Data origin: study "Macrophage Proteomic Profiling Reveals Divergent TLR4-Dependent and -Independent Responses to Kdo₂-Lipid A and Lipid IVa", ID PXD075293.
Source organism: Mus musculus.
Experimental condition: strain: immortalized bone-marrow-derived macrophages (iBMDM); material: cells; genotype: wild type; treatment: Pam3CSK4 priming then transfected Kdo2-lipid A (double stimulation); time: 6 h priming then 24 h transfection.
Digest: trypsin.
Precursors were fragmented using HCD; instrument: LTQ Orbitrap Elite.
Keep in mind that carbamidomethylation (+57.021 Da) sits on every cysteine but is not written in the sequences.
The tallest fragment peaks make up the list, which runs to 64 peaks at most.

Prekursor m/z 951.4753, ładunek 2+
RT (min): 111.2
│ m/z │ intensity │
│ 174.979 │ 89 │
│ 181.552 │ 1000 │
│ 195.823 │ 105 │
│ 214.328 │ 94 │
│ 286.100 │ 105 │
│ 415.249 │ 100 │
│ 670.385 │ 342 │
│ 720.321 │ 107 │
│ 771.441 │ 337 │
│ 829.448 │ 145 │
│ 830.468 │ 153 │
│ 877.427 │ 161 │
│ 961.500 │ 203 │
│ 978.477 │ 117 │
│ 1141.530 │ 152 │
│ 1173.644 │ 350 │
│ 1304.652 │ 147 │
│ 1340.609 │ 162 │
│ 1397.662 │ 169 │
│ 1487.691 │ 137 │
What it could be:
1. STILFGAAYTCLEAATGR - 90%
Modified residues: only the fixed ones
Monoisotopic mass: 1900.9353 Da
Matched intensity: 20%
Bonds covered: 5 of 17
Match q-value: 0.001
Protein: Aminopeptidase B (Rnpep, Q8VCT3)
Neutral mass: 1900.936 Da
Termini: one end was not made by the enzyme
Order not shown by the fragments: S1-L4, G6-A8, C11-R18
Assigned peaks: 877.427 is y8, 978.477 is y9, 1141.530 is y10, 1340.609 is y13, 1487.691 is y14, 415.249 is b4